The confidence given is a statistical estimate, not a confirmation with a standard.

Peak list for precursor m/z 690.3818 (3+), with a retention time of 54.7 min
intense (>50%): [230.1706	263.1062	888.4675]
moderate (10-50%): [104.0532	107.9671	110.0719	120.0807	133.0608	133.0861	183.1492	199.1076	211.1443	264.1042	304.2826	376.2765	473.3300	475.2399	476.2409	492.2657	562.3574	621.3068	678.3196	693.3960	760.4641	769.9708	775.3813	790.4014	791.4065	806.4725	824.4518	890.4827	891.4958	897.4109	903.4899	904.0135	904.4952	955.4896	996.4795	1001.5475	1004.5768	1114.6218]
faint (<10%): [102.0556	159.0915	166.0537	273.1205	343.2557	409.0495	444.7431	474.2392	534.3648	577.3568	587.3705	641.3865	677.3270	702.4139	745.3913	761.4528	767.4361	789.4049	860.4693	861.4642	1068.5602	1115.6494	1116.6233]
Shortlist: {"[TMT6plex]-FDEPGLILMGFK[TMT6plex]PM[Oxidation]": 0.95}
Modified residues: a TMT 6/10/11-plex tag on the N-terminus, a TMT 6/10/11-plex tag on K12 and oxidation on M14 | Monoisotopic mass: 2068.1143 Da | Mass error: +4.5 ppm | Cleavages seen: 10 of 13 | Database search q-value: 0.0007 | Observed mass: 2068.124 Da | Cleavage: one end was not made by the enzyme
Labelled peaks:
mz,ion
263.1062,y(2)
888.4675,b(6)
230.1706,whole tag
775.3813,b(5)
1001.5475,b(7)
562.3574,internal-GFK[TMT6plex]
120.0807,imm F
824.4518,y(5)
955.4896,y(6)
621.3068,b(3)
693.3960,internal-MGFK[TMT6plex]
104.0532,imm M
904.0135,b(12)²⁺
891.4958,y(6)-CH4SO
492.2657,b(2)
1114.6218,b(8)
199.1076,y(2)-CH4SO
1004.5768,y(7)-CH4SO
166.0537,y(1)
102.0556,imm E
767.4361,y(4)
860.4693,a(6)
1068.5602,y(7)

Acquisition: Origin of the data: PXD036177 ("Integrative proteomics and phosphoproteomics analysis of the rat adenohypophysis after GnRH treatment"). Species sampled: Rattus norvegicus. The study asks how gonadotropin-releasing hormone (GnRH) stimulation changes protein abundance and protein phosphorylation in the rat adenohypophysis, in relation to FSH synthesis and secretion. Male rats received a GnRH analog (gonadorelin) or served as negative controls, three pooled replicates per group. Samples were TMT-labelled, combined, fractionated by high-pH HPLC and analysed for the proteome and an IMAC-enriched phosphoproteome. Sample details: material: adenohypophysis; multiplexed conditions: negative control and GnRH (gonadorelin) treated. Proteins were subjected to digestion with trypsin. Run on Q Exactive HF, fragmented with HCD.